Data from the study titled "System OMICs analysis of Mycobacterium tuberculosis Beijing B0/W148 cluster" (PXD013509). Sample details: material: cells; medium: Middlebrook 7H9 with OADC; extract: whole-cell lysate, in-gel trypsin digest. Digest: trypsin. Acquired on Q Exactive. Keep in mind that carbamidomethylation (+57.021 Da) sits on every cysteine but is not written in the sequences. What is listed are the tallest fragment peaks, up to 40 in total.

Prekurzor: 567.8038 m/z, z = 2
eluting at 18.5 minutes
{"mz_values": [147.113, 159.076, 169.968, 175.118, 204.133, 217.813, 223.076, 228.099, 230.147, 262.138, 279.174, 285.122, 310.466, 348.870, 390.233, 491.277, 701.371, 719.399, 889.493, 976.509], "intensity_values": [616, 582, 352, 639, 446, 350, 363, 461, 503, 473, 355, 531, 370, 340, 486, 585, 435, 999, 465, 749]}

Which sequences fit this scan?
1. GTSGIDLTKDK - confident, 99%

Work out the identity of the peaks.
719.40 y(6)+; 147.11 y(1)+; 491.28 y(4)+; 159.08 b(2)+; 285.12 b(4)-H2O+; 230.15 internal TK; 390.23 y(3)+; 262.14 y(2)+; 889.49 y(8)+; 228.10 b(3)-H2O+; 701.37 y(6)-H2O+